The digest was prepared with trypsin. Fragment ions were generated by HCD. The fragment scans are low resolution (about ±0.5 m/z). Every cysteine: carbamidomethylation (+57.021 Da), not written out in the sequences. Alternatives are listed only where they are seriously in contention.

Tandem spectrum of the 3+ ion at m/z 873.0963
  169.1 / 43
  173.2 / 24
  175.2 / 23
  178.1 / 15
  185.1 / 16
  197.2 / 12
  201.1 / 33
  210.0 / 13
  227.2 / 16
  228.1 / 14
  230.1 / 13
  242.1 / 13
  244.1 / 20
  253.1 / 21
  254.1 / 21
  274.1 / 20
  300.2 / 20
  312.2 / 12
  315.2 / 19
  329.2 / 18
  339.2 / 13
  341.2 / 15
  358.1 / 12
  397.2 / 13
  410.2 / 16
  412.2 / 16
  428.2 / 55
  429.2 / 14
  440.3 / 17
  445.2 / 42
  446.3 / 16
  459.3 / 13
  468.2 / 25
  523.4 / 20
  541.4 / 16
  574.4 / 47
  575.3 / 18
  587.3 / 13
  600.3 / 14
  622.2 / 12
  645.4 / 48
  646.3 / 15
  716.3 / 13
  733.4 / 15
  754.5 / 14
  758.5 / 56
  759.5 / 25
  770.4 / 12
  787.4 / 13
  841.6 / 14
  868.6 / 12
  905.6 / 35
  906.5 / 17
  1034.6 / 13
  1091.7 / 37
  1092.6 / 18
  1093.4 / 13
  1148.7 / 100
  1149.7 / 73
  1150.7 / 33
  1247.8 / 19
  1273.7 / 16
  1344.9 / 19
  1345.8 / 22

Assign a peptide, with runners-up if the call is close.
SLVGAIQTADDSDPVGGEFLAEGGGVR
ID confidence: 99%

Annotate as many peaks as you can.
- y12, 1148.7
- y12 isotope, 1149.7
- y8, 758.5
- b5, 428.2
- y7, 645.4
- y6, 574.4
- y5, 445.2
- y11, 1091.7
- y9, 905.6
- b2, 201.1
- y8 isotope, 759.5
- a2, 173.2
- y1, 175.2
- b6-H2O, 523.4
- y2, 274.1
- b3, 300.2
- y13, 1247.8
- y14, 1344.9
- y6 isotope, 575.3
- y11 isotope, 1092.6
- y9 isotope, 906.5
- y5 isotope, 446.3
- b6, 541.4
- b13, 1273.7
- y7 isotope, 646.3
- b5 isotope, 429.2
- b9, 841.6
- b4-H2O, 339.2
- y10, 1034.6
- b8, 770.4

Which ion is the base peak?
Ion y12 is the peak at m/z 1148.7: the last 12 residues (GGEFLAEGGGVR), charge 1+.